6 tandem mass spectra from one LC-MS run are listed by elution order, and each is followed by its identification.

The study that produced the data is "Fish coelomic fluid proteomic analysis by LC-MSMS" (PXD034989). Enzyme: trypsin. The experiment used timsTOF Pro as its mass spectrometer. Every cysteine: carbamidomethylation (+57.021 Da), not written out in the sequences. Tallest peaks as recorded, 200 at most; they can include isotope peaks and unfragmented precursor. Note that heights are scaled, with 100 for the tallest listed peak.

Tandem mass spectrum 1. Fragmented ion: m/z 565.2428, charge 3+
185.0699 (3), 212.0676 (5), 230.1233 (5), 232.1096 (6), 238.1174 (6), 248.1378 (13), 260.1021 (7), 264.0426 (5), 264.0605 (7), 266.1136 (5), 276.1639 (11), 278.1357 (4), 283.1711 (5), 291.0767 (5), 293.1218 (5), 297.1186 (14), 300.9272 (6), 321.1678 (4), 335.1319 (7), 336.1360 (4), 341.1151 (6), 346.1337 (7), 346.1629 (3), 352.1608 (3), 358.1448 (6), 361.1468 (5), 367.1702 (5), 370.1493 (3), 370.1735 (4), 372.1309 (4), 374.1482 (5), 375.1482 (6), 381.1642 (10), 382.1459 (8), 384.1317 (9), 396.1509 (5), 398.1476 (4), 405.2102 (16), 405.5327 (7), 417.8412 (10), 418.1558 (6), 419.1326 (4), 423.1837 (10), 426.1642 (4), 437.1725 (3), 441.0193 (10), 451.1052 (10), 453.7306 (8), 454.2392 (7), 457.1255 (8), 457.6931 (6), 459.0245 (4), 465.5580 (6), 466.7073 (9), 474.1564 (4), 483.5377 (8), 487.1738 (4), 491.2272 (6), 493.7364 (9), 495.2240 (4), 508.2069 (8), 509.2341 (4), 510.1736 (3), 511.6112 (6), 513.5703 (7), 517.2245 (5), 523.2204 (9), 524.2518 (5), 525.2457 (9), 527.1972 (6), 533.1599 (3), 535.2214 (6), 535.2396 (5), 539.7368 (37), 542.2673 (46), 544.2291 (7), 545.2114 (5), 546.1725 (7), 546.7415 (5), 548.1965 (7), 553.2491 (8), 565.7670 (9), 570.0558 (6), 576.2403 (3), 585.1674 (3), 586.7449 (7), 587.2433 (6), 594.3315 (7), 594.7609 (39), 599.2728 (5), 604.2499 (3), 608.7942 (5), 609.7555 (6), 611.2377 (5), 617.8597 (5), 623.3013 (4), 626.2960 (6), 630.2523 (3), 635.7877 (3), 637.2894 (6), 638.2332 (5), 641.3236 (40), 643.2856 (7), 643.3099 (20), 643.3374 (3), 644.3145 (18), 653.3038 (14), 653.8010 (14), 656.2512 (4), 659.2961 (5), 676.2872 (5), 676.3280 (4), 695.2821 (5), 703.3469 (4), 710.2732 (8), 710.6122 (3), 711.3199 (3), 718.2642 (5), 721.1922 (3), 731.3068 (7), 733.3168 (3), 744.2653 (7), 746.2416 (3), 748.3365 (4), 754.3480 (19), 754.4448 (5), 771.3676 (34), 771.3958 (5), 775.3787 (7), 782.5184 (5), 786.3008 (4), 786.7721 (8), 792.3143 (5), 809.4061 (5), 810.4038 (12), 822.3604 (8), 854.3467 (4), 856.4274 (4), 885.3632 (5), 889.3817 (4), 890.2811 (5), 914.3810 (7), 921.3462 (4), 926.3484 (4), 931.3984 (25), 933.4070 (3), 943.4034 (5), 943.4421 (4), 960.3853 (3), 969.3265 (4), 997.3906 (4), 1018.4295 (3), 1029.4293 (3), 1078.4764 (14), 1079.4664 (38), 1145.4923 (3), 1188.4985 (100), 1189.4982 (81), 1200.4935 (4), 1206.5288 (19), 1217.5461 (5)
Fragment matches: y(2) (276.16), y(3) (405.21), y(4) (542.27), y(5) (643.31), y(6) (771.37), y(7) (931.40), y(8) (1078.48), y(8)^2+ (539.74), y(9) (1206.53), y(10)^2+ (653.30), y(11)^2+ (733.32), y(4)-H2O (524.25), y(4)-NH3 (525.25), y(5)-NH3 (626.30), y(6)-NH3 (754.35), y(7)-NH3 (914.38), y(7)-NH3^2+ (457.69), y(9)-H2O (1188.50), y(9)-H2O^2+ (594.76), b(2)-NH3 (212.07), internal QTH (367.17), internal NCV (374.15), internal CQTH (527.20), y(10)^2+ isotope (653.80), y(9)-H2O isotope (1189.50)
Match: NNCVQFCQTHETR
Match confidence: near certain
Elemental formula: C67H104N24O24S2 | Theoretical neutral mass: 1692.7097 Da | Observed mass: 1692.707 Da

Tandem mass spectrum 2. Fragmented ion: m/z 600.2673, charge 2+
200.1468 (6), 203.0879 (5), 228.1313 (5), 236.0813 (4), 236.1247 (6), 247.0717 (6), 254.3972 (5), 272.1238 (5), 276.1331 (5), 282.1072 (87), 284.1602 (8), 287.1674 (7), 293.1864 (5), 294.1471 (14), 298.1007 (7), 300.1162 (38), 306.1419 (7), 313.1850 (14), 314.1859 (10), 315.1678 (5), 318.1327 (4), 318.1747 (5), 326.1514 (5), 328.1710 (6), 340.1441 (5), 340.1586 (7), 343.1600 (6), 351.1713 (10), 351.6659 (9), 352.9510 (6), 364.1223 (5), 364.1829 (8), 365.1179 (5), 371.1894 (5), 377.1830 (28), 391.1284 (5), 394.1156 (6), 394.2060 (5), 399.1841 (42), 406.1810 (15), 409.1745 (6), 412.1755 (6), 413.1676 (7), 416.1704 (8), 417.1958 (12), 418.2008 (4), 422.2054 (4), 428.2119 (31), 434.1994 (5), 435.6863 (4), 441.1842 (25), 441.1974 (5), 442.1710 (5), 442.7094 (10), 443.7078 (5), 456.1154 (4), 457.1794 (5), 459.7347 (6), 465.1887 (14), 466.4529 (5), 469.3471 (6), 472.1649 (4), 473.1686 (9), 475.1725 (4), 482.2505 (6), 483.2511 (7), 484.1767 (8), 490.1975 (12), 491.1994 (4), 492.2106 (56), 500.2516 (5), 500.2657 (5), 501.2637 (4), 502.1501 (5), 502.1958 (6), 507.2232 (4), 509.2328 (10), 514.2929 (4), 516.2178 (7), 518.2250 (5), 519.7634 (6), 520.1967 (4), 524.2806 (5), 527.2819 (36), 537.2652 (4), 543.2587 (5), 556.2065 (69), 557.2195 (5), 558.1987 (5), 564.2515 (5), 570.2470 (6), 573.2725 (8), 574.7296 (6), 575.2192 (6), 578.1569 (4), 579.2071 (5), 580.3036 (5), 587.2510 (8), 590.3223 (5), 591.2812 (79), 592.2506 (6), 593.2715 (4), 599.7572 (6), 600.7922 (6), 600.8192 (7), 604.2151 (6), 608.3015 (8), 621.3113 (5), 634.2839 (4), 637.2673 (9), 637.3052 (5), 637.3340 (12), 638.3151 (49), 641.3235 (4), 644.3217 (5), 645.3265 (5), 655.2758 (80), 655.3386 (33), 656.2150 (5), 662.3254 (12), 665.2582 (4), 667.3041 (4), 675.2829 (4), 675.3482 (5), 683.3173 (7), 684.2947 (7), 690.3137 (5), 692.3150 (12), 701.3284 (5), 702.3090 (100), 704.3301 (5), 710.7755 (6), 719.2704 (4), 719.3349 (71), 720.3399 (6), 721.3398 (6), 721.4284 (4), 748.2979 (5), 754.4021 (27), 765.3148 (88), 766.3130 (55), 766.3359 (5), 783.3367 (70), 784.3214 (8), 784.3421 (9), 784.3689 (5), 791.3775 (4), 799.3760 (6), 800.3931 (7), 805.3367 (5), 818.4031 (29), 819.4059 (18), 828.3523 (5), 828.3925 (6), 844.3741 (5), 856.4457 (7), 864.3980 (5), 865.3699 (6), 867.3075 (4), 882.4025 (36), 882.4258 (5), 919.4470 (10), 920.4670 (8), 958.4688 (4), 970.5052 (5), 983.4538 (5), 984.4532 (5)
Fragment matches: y(2) (294.15), y(3) (441.18), y(4) (556.21), y(5) (655.28), y(6) (783.34), y(7) (882.40), y(8) (983.45), b(3) (318.13), b(4) (417.20), b(6) (644.32), y(3)-CH4SO (377.18), y(4)-CH4SO (492.21), y(5)-CH4SO (591.28), y(5)-H2O (637.27), y(6)-CH4SO (719.33), y(6)-H2O (765.31), y(7)-CH4SO (818.40), y(7)-H2O (864.40), y(7)-NH3 (865.37), y(8)-CH4SO (919.45), b(3)-H2O (300.12), b(4)-H2O (399.18), internal QVD (343.16), internal QVDM[+15.9949] (490.20), b(4) isotope (418.20), internal QVDM[+15.9949] isotope (491.20), y(6)-CH4SO isotope (720.34), y(6)-CH4SO 2nd isotope (721.34), y(6)-H2O isotope (766.31), y(6) isotope (784.34), y(7)-CH4SO isotope (819.41), y(8) isotope (984.45)
Match: DTTVQVDM[+15.9949]M[+15.9949]K
Match confidence: near certain
Elemental formula: C47H82N12O20S2 | Theoretical neutral mass: 1198.5210 Da | Observed mass: 1198.520 Da

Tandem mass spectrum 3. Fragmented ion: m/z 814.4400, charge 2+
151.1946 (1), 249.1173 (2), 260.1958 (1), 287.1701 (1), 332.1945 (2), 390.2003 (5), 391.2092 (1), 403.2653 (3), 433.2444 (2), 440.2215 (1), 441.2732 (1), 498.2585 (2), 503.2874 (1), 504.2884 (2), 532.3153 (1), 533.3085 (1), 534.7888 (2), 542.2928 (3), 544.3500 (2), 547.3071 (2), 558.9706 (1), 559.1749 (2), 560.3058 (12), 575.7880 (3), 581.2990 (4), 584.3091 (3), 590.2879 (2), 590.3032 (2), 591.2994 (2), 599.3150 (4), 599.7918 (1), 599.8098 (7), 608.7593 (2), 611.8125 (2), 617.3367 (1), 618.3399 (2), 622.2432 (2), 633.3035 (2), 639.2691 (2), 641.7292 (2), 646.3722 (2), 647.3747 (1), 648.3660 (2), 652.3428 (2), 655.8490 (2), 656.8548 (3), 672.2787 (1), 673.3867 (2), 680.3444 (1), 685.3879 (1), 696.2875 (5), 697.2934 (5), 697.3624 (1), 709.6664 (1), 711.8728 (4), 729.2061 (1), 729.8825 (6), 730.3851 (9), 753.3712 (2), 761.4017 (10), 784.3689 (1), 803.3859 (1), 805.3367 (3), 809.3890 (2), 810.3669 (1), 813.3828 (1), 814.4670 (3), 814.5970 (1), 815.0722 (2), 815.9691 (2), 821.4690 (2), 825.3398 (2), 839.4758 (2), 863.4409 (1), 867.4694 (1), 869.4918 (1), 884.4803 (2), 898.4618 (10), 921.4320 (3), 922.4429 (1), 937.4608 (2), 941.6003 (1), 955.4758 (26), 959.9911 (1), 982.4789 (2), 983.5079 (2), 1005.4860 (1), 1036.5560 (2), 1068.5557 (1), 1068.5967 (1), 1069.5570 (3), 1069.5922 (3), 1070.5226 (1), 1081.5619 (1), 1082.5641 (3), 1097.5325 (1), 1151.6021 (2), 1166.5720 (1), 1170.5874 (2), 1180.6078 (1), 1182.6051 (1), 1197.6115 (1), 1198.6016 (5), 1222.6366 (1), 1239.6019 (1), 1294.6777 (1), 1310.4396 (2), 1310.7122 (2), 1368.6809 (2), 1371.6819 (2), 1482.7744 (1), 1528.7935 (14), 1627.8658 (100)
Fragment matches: y(2) (260.20), y(5) (547.31), y(6) (646.37), y(7) (761.40), y(8) (898.46), y(9) (955.48), y(10) (1068.56), y(10)^2+ (534.79), y(11) (1197.61), y(11)^2+ (599.32), y(12) (1310.71), y(12)^2+ (655.85), y(14) (1528.79), b(5) (560.31), b(6) (673.39), b(8) (867.47), b(9) (982.48), b(10) (1081.56), b(13) (1368.68), y(9)-H2O (937.46), y(11)-NH3 (1180.61), y(11)-H2O^2+ (590.30), b(5)-H2O (542.29), b(11)-H2O^2+ (575.79), a(5) (532.32), a(8) (839.48), p (1627.87), internal AFL (332.19), internal FLE (390.20), internal FLEI (503.29), y(6) isotope (647.37)
Match: VAFLEIGHDVSAELK
Match confidence: near certain
Elemental formula: C74H118N18O23 | Theoretical neutral mass: 1626.8617 Da | Observed mass: 1626.865 Da

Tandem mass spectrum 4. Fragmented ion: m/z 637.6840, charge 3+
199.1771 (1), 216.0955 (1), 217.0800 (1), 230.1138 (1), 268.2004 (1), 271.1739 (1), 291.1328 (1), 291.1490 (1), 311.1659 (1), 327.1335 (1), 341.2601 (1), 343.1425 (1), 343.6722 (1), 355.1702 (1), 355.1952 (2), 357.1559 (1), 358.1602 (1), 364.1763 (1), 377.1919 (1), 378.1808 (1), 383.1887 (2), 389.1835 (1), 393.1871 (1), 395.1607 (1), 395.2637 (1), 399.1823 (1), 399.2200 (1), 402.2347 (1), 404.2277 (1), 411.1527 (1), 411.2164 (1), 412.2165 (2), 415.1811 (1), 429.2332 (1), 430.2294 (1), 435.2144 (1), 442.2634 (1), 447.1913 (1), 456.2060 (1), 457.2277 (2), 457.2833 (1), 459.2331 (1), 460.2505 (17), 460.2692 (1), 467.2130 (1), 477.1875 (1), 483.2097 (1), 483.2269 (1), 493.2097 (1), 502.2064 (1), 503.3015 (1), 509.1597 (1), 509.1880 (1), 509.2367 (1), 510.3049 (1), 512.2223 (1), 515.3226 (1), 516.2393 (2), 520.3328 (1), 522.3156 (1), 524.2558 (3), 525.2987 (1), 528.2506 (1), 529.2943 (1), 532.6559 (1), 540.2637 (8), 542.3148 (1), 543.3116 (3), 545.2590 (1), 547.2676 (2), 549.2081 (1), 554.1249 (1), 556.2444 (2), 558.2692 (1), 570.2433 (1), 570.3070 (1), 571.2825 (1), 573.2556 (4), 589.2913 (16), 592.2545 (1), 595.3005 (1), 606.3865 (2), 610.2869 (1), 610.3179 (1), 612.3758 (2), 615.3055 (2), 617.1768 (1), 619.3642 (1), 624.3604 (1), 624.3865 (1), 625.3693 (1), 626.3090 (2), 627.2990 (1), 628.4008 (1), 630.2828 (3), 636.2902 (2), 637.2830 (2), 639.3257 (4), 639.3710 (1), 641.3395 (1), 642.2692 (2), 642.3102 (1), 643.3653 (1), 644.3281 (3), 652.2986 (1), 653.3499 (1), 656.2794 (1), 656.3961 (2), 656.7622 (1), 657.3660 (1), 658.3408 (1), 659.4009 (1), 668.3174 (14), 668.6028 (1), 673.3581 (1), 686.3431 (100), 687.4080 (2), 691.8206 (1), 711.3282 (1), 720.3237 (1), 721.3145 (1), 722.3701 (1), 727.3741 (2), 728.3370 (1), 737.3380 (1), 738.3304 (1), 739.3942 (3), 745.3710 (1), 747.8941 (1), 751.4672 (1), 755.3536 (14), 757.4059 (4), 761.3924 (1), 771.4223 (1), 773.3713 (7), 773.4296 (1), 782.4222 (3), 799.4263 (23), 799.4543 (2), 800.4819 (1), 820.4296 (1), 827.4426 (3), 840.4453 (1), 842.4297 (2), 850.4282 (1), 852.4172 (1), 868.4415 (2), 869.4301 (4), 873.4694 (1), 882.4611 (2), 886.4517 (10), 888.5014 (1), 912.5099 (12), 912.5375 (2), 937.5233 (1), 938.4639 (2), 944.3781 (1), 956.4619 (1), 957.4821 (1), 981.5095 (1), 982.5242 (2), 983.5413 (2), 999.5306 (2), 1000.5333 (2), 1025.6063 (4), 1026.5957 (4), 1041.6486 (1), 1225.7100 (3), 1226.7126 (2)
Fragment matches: y(4) (460.25), y(5) (589.29), y(6)^2+ (343.67), y(7) (799.43), y(8) (912.51), y(9) (1025.61), b(3) (358.16), b(4) (457.23), b(5) (558.27), b(6) (686.34), b(7) (773.37), b(8) (886.45), b(9) (999.53), b(11) (1225.71), y(5)-H2O (571.28), b(5)-H2O (540.26), b(6)-H2O (668.32), b(7)-H2O (755.35), b(8)-H2O (868.44), b(8)-NH3 (869.43), b(9)-H2O (981.51), b(9)-NH3 (982.52), a(4) (429.23), a(6) (658.34), a(7) (745.37), internal QS (216.10), internal TQ (230.11), internal PEGV (383.19), internal EGVE (415.18), internal TQSL (430.23), internal QSLL (442.26), b(9) isotope (1000.53), b(11) isotope (1226.71)
Match: IDEVTQSLLILPEGVER
Match confidence: near certain
Elemental formula: C84H143N21O29 | Theoretical neutral mass: 1910.0361 Da | Observed mass: 1910.030 Da

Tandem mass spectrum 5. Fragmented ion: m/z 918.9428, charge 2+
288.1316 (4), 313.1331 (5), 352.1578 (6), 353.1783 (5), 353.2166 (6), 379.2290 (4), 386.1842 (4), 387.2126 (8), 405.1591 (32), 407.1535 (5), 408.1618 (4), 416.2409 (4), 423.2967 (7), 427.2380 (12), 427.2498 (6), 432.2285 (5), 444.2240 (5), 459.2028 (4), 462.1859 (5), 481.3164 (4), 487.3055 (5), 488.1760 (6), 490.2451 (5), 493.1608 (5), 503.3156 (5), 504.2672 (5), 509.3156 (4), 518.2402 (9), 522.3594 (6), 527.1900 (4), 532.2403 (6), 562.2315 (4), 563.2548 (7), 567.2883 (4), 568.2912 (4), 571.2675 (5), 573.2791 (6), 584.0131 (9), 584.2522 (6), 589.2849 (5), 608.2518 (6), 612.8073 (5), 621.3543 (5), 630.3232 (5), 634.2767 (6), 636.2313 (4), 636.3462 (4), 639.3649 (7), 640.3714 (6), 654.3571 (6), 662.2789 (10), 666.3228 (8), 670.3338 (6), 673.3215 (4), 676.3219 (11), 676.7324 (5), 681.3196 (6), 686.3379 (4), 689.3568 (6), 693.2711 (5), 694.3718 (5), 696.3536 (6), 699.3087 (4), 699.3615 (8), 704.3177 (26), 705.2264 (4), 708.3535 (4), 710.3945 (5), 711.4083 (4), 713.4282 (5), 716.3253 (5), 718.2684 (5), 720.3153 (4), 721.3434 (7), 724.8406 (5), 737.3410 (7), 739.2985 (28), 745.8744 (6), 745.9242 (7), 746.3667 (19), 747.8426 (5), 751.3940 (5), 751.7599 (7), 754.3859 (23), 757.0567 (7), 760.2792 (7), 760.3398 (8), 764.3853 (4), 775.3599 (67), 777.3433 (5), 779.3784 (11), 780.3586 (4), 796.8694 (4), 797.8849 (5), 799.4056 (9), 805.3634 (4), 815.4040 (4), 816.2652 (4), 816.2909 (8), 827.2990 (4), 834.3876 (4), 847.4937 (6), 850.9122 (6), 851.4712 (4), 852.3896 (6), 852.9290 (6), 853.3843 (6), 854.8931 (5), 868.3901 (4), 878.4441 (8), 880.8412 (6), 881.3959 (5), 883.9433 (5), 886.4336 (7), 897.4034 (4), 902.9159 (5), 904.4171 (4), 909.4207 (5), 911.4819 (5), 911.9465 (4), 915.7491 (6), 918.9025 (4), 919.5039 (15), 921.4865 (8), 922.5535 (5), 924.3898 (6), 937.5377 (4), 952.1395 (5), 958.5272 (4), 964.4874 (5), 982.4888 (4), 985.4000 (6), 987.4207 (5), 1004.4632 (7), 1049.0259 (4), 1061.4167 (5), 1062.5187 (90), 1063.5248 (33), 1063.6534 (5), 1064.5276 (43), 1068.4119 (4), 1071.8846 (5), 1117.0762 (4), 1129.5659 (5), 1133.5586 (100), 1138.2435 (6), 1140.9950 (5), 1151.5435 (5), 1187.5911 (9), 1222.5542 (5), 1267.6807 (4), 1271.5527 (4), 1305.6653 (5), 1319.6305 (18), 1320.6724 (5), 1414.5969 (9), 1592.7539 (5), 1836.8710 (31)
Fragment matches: y(6) (739.30), y(7) (852.39), y(9) (1062.52), y(10) (1133.56), y(10)^2+ (567.29), y(11) (1319.63), y(13) (1592.75), y(13)^2+ (796.87), b(3) (405.16), b(4) (518.24), b(5) (704.32), b(6) (775.36), y(7)-H2O (834.39), y(12)-NH3^2+ (708.35), a(4) (490.25), a(5) (676.32), p (1836.87), y(9) isotope (1063.52), y(9) 2nd isotope (1064.53)
Match: LMCLWAPILSDTTCR
Match confidence: very likely
Elemental formula: C79H129N21O23S3 | Theoretical neutral mass: 1835.8732 Da | Observed mass: 1835.871 Da

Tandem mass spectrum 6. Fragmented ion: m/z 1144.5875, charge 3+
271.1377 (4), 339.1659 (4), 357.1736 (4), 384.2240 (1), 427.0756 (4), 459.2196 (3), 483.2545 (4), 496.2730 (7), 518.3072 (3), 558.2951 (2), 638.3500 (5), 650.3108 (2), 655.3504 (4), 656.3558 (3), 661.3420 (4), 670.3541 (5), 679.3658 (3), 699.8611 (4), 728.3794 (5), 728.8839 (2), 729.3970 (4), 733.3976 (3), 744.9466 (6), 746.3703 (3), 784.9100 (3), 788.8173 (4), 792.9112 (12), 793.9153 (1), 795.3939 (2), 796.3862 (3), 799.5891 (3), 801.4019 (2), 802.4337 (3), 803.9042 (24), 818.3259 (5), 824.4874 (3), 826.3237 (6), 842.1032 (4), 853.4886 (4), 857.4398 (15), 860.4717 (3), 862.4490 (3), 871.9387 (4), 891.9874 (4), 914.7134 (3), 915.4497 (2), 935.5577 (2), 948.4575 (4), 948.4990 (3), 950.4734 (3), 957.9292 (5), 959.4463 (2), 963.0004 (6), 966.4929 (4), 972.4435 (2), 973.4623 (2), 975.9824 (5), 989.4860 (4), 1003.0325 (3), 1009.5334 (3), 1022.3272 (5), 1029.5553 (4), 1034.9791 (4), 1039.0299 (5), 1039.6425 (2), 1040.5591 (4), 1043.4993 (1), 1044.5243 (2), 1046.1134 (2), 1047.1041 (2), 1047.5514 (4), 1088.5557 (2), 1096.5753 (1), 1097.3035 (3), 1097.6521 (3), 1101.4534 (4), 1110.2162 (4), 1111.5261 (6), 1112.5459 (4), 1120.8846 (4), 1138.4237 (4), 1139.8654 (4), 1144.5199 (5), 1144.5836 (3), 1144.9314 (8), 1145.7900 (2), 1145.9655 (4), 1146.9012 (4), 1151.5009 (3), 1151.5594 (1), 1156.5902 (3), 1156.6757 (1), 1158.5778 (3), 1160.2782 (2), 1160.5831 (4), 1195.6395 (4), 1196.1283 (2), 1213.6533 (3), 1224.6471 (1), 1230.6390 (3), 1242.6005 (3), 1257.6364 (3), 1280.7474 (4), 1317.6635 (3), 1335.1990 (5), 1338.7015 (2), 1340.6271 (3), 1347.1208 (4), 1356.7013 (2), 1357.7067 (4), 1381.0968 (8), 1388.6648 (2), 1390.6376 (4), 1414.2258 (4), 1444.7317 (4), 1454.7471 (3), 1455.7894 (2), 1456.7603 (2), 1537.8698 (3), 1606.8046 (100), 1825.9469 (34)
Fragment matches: y(8) (948.46), y(9) (1111.53), y(14) (1606.80), y(14)^2+ (803.90), y(22)^2+ (1230.64), b(4) (384.22), b(6) (558.30), b(9) (915.45), b(10) (972.44), b(11) (1043.50), b(12) (1156.59), b(13) (1257.64), b(14) (1356.70), b(15) (1455.79), b(18) (1825.95), y(6)-NH3 (729.40), y(13)-H2O^2+ (746.37), y(14)-NH3^2+ (795.39), b(14)-H2O (1338.70), p^3+ (1144.58), internal VEQ-H2O (339.17), internal VEQ (357.17), internal QTQT (459.22), internal PGLVE (496.27)
Match: VNLGSSLEDGALTVVEQIPGLVEYSDQTQTLR
Match confidence: very likely
Elemental formula: C148H243N39O54 | Theoretical neutral mass: 3430.7468 Da | Observed mass: 3430.741 Da